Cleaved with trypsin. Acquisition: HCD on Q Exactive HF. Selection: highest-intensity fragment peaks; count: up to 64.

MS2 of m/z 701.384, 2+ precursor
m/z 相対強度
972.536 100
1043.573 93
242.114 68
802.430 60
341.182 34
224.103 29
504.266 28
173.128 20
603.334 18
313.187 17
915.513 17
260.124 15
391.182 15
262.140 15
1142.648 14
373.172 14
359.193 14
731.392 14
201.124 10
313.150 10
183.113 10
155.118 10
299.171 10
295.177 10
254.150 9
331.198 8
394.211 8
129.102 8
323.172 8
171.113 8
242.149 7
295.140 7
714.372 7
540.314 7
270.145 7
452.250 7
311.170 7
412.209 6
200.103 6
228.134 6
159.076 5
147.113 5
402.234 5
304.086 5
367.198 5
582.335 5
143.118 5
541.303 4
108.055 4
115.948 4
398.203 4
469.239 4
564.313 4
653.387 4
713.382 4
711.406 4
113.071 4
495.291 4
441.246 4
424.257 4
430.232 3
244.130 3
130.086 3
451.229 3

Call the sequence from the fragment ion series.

For precursor m/z 701.384 and charge 2+: neutral mass 1400.753 Da.

Start at 19.018 (water plus a proton) and follow the y series from the C-terminus:
y1 147.113: +128.095 = K
y2 262.140: +115.027 = D
y3 391.182: +129.042 = E
y4 504.266: +113.084 = L/I
y5 603.334: +99.068 = V
y6 731.392: +128.058 = Q
y7 802.430: +71.038 = A
y8 915.513: +113.083 = L/I
y9 972.536: +57.023 = G
y10 1043.573: +71.037 = A
y11 1142.648: +99.075 = V
From: last y ion; to: whole peptide (MH+); difference: 259.11 = possibly C + R, or M + Q (order not shown)

For the b series, read from the N-terminus and start from a proton (1.007):
b2 159.076: +158.069 = possibly A + S, or G + T (order not shown)
b3 260.124: +101.048 = T
b4 359.193: +99.069 = V
b5 430.232: +71.039 = A

That gives [gap 158.069]TVAGLAQVLEDK; these steps do not settle the rest. Read L as L or I.

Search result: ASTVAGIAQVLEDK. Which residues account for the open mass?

- AS: calculated 158.069, observed 158.069
Whole peptide: calculated 1400.751 Da, measured 1400.753.

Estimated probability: 0.99
Peak annotations: 129.102 is y1-H2O | 130.086 is y1-NH3 | 143.118 is internal VA-CO | 147.113 is y1 | 159.076 is b2 | 171.113 is internal VA | 173.128 is internal TV-CO | 183.113 is internal TV-H2O | 200.103 is internal AQ | 201.124 is internal TV | 228.134 is internal QV | 242.114 is b3-H2O | 242.149 is internal AGI | 244.130 is y2-H2O | 260.124 is b3 | 262.140 is y2 | 299.171 is internal AQV | 313.187 is internal IAQ | 331.198 is a4 | 341.182 is b4-H2O | 359.193 is b4 | 373.172 is y3-H2O | 391.182 is y3 | 402.234 is a5 | 430.232 is b5 | 469.239 is b6-H2O | 504.266 is y4 | 603.334 is y5 | 713.382 is y6-H2O | 714.372 is y6-NH3 | 731.392 is y6 | 802.430 is y7 | 915.513 is y8 | 972.536 is y9 | 1043.573 is y10 | 1142.648 is y11